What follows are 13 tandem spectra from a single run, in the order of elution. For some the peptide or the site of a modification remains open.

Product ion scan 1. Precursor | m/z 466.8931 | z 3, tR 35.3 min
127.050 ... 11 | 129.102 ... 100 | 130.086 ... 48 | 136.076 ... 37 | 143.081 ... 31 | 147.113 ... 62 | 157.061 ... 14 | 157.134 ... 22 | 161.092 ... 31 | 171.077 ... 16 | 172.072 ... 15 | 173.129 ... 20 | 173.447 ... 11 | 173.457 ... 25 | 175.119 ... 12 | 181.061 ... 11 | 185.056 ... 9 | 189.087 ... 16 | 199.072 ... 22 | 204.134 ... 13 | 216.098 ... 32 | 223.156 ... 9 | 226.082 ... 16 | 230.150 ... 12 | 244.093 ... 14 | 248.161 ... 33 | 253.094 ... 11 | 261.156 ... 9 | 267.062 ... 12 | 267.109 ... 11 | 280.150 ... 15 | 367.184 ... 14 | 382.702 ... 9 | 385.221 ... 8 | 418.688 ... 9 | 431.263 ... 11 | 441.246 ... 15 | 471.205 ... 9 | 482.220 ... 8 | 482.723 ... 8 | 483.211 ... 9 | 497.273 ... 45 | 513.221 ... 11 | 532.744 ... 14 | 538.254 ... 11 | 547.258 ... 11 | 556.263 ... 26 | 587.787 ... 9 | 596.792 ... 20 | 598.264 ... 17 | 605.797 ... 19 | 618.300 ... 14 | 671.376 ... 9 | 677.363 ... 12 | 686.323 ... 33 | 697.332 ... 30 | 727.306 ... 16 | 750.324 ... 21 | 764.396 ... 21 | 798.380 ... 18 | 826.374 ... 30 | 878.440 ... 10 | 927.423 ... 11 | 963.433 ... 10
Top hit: STVYRYDEHTK 85%
Mods: none | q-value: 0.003 | Organism: Fusobacterium nucleatum | Observed mass: 1397.657 Da | Order not shown by the fragments: S1-T2, Y4-E8
Labelled peaks:
129.102	y(1)-H2O
147.113	y(1)
130.086	y(1)-NH3
136.076	immonium Y
248.161	y(2)
161.092	a(2)
556.263	y(8)²⁺
596.792	y(9)-H2O²⁺
605.797	y(9)²⁺
598.264	int. YRYD
171.077	b(2)-H2O
189.087	b(2)
230.150	y(2)-H2O
547.258	y(8)-H2O²⁺
385.221	y(3)

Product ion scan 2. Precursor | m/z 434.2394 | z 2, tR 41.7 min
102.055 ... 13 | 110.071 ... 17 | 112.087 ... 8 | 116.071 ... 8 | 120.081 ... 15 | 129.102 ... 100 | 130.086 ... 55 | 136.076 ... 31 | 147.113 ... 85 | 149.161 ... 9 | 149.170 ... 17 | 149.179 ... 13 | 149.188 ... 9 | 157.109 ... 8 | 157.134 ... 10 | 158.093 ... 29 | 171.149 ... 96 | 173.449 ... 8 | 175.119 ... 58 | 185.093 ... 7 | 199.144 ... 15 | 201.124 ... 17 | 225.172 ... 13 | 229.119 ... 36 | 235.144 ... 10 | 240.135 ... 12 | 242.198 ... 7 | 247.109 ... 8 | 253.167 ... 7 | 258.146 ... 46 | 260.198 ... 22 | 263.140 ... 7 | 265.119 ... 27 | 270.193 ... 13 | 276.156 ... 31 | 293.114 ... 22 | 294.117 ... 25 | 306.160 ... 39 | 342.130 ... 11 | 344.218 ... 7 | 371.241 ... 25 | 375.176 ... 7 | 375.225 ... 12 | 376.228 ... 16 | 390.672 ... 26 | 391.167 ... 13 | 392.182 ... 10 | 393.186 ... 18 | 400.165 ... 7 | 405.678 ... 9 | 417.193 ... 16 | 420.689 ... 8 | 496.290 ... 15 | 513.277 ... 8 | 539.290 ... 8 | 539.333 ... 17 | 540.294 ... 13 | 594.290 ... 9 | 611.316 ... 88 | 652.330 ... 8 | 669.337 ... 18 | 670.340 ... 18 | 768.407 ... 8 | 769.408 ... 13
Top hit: no reliable match
Observed mass: 866.464 Da

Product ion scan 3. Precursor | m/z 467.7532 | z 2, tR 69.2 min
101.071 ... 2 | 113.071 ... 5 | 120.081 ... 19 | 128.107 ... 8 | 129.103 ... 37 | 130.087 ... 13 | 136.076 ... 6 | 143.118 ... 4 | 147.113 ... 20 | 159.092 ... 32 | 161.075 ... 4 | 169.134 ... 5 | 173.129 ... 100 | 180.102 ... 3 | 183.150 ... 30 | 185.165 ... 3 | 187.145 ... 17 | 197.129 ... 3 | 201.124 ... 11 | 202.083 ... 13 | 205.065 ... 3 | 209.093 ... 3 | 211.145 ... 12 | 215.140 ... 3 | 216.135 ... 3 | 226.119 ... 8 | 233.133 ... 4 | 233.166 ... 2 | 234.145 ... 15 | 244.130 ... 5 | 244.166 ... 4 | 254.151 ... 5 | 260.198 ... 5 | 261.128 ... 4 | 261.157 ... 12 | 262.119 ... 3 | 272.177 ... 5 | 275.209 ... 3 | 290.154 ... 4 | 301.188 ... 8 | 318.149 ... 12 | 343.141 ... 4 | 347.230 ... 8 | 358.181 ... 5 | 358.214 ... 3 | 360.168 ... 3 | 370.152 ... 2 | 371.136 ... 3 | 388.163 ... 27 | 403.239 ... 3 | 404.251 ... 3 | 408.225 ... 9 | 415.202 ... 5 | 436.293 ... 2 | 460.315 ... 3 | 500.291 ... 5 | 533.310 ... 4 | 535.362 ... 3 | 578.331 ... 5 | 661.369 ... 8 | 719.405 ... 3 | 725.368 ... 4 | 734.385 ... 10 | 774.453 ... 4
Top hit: SISNWISK 80%
Observed mass: 933.492 Da
Labelled peaks:
173.129	a(2)
129.103	y(1)-H2O
159.092	immonium W
388.163	int. SNW
147.113	y(1)
234.145	y(2)
130.087	y(1)-NH3
201.124	b(2)
734.385	y(6)
347.230	y(3)
533.310	y(4)
216.135	y(2)-H2O
370.152	int. SNW-H2O

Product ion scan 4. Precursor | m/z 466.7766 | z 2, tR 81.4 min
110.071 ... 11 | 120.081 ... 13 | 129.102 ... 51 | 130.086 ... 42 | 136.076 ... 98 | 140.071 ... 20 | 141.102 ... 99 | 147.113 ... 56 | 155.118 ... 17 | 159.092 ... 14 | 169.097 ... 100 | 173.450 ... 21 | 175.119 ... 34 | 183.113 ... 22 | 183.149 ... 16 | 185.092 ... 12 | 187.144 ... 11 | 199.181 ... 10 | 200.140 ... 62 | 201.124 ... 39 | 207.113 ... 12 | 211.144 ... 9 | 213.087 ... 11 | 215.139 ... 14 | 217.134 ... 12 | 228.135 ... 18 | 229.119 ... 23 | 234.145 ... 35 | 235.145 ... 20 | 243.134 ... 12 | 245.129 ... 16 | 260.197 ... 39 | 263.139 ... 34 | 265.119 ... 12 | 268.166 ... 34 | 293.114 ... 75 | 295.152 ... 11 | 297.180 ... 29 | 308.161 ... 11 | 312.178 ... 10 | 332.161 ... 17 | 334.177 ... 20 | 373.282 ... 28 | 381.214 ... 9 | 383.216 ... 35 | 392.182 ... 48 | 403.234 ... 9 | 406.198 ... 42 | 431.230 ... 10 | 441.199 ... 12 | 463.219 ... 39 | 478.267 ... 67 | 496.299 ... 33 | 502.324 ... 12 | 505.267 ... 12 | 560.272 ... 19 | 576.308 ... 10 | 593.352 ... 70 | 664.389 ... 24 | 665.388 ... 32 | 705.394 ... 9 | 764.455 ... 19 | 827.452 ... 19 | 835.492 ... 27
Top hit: [+42.0106]-M[+15.9949]KIELIK 45%
Observed mass: 931.539 Da
Labelled peaks:
147.113	y(1)
129.102	y(1)-H2O
130.086	y(1)-NH3
260.197	y(2)
373.282	y(3)
560.272	b(4)
502.324	y(4)
431.230	b(3)
403.234	a(3)

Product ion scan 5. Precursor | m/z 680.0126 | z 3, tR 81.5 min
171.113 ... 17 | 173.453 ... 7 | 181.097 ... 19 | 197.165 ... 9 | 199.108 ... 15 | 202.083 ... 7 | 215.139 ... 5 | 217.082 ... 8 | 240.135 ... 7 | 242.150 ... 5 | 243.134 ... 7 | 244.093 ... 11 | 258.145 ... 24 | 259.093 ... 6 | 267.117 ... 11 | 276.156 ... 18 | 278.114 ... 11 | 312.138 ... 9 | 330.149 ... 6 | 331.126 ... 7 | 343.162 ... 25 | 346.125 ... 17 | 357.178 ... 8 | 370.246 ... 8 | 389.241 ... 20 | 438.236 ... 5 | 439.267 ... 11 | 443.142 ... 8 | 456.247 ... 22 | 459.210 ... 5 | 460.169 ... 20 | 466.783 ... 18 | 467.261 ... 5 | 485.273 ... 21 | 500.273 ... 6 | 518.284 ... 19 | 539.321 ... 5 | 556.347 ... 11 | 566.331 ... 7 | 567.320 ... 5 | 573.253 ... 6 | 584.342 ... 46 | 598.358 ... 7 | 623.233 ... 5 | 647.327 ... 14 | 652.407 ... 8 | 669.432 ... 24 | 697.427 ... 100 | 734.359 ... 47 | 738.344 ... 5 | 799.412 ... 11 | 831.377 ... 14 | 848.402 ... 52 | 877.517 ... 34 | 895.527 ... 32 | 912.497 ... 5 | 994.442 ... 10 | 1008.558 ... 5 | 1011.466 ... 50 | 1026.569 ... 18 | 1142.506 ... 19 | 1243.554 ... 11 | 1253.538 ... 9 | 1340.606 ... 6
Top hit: unassigned
Observed mass: 2037.016 Da
Part of the spectrum fits: KIQDVLPTMYNSEEIEK, 3+, precursor 679.68. Ions: y(2) 276.156, b(3) 370.246, y(3) 389.241, b(4) 485.273, y(4) 518.284, b(5) 584.342, y(5) 647.327, b(6) 697.427, y(6) 734.359, y(7) 848.402, b(8) 895.527, y(8) 1011.466, b(9) 1026.569, y(9) 1142.506, y(10) 1243.554, y(11) 1340.606

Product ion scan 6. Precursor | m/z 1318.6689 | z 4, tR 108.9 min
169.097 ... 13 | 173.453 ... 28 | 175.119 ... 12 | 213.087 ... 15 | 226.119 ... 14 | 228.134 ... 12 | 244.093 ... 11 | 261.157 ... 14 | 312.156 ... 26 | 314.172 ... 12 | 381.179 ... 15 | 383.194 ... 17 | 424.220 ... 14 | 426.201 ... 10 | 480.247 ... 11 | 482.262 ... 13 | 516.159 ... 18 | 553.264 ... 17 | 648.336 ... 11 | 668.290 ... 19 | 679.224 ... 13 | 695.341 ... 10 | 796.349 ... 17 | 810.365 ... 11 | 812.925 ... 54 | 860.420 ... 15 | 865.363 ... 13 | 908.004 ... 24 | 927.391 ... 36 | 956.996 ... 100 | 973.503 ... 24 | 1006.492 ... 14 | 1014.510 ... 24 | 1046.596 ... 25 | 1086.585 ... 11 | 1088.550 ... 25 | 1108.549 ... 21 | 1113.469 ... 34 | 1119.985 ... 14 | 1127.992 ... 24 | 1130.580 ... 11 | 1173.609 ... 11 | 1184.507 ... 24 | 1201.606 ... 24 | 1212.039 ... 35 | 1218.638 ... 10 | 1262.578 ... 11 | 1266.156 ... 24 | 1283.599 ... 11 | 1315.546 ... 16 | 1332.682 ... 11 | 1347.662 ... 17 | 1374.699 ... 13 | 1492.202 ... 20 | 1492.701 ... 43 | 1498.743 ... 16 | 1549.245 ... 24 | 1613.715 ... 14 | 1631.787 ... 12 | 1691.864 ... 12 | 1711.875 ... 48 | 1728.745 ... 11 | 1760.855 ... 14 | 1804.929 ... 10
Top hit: no confident match
Observed mass: 5270.646 Da

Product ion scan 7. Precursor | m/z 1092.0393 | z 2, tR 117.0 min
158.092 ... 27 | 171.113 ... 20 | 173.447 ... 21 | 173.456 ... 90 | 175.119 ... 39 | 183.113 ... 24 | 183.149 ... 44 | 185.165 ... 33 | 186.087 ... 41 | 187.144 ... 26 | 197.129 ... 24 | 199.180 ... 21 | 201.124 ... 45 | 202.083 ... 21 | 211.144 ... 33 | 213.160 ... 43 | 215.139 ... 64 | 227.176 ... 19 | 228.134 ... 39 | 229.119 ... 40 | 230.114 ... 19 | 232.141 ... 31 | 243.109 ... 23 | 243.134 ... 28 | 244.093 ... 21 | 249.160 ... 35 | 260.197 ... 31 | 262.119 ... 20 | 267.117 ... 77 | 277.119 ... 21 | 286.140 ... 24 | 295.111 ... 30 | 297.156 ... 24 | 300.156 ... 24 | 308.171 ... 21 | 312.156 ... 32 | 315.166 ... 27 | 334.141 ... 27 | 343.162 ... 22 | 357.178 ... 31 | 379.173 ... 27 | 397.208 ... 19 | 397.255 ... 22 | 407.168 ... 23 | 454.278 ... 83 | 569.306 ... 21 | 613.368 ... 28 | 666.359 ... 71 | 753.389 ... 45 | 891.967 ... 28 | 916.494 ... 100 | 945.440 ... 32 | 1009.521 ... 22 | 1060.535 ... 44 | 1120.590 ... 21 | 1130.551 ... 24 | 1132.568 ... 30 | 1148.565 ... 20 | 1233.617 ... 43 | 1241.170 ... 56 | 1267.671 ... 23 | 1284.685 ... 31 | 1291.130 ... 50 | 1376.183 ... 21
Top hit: not identified
Observed mass: 2182.064 Da

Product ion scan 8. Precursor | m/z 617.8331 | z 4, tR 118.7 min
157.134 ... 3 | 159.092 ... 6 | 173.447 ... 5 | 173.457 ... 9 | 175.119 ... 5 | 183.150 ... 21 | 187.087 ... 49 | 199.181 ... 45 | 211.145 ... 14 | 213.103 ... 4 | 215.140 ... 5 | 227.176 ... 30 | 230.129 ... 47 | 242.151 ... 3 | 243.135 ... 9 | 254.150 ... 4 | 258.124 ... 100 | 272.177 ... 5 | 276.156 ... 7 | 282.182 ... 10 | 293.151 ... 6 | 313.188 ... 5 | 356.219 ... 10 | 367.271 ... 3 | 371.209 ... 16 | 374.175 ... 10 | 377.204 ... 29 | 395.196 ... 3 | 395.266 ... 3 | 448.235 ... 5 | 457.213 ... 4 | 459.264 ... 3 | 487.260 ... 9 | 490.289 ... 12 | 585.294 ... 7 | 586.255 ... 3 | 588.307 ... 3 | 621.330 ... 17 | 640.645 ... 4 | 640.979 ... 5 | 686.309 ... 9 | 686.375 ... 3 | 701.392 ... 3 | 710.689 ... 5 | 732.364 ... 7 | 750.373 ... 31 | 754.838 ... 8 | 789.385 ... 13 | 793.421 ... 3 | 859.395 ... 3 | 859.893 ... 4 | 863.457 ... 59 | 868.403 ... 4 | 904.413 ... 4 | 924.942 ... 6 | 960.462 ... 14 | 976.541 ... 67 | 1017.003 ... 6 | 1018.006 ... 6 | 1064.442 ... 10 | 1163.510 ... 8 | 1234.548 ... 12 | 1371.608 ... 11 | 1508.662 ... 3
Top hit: unknown
Observed mass: 2467.303 Da
Part of the spectrum fits: AWLLEMITEK, 2+, precursor 617.33. Ions: b(2) 258.124, y(2) 276.156, b(3) 371.209, y(3) 377.204, y(4) 490.289, y(5) 621.330, y(6) 750.373, y(7) 863.457, y(8) 976.541

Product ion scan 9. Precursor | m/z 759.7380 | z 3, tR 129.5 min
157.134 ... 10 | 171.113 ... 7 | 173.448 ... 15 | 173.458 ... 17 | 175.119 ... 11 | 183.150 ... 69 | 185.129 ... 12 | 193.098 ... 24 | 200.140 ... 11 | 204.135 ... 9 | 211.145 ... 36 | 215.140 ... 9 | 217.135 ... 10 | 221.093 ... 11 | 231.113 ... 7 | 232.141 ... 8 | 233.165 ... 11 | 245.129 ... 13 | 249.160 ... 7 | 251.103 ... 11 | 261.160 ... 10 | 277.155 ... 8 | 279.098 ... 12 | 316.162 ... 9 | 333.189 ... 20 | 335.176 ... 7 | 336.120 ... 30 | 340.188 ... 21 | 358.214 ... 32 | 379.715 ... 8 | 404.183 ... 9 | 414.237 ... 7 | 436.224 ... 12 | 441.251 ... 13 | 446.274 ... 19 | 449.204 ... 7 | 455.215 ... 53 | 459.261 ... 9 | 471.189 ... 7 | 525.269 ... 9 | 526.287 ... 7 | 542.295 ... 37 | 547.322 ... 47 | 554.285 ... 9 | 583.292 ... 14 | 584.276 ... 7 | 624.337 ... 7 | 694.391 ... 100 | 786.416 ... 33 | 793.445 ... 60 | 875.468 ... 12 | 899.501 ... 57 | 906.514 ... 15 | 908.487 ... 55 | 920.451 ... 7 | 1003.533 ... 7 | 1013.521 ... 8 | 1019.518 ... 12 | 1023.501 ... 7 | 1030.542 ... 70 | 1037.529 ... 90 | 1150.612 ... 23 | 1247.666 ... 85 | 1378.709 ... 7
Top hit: unassigned
Observed mass: 2276.192 Da

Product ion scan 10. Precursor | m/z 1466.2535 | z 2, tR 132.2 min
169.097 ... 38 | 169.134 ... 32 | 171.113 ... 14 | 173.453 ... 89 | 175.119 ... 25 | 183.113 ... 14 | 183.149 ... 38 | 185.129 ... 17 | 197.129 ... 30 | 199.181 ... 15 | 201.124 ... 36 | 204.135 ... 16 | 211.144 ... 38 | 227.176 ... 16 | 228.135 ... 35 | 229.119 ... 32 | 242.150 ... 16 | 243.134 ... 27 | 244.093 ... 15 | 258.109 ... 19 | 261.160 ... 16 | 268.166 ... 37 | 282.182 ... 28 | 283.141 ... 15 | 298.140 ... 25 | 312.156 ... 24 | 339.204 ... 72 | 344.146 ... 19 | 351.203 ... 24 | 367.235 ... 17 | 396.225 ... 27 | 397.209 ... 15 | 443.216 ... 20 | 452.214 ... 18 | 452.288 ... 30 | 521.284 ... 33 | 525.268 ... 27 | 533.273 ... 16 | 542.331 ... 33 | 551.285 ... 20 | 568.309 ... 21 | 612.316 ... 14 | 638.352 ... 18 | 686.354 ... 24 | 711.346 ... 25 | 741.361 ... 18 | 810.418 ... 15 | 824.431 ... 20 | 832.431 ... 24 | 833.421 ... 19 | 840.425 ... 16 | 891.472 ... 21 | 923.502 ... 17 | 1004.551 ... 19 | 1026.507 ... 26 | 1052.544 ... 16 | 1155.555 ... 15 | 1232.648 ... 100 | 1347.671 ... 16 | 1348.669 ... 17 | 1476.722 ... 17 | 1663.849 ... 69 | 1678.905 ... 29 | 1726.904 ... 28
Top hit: not identified
Observed mass: 2930.492 Da

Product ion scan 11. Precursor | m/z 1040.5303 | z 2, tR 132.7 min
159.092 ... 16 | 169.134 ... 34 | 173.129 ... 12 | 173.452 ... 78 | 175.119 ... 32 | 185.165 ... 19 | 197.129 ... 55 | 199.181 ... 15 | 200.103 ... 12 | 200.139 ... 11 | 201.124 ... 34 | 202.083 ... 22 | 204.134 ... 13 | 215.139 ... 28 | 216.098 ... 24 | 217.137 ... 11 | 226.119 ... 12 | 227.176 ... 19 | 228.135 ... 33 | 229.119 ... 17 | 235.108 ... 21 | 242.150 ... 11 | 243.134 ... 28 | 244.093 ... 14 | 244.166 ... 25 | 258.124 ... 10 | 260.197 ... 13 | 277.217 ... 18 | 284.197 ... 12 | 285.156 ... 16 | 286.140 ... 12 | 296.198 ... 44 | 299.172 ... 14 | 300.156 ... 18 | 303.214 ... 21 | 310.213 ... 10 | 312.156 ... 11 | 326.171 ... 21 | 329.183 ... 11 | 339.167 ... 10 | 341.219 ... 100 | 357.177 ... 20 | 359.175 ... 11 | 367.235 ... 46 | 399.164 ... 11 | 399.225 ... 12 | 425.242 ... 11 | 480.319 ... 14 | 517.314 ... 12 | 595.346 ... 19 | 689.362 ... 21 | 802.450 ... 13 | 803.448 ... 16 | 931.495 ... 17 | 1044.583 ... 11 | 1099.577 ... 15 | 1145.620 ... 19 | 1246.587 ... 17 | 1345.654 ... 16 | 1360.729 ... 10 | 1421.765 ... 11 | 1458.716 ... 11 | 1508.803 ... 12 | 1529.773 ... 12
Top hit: unknown
Observed mass: 2079.046 Da

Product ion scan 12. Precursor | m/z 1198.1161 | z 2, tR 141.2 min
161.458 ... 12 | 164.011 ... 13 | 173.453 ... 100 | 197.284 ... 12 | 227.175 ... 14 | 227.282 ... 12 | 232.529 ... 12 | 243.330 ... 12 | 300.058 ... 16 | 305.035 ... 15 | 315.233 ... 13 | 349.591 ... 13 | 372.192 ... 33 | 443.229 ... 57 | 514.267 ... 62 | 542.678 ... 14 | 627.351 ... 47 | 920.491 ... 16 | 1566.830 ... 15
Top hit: unknown
Observed mass: 2394.218 Da

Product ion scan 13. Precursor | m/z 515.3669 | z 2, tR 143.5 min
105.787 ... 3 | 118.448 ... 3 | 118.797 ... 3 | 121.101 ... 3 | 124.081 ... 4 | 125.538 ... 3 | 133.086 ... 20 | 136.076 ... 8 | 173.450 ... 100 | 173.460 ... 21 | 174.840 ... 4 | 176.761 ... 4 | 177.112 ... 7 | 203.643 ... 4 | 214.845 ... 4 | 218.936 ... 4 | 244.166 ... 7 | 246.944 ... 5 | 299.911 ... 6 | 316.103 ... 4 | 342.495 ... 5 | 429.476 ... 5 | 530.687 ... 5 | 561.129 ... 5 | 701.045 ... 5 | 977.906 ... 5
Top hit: no reliable match
Observed mass: 1028.719 Da

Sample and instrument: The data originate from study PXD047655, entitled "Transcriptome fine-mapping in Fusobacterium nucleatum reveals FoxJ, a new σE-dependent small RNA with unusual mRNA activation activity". The specimen is from Fusobacterium nucleatum subsp. nucleatum ATCC 23726. The study maps transcript 5' and 3' ends in Fusobacterium nucleatum and characterises FoxJ, a sigma E-dependent small RNA. Proteomics compared cells overexpressing FoxJ from a plasmid with empty-plasmid controls, by analysis of an excised SDS gel band and by label-free total proteome analysis. Gel band excision with in-gel trypsin digestion, or reduction/alkylation, acetone precipitation, Lys-C/trypsin digestion of total protein; nanoLC-MS/MS on Orbitrap Fusion ETD with EASY-nLC 1000; MaxQuant label-free quantification. The digestion used trypsin. Instrument and fragmentation method: Orbitrap Fusion, HCD.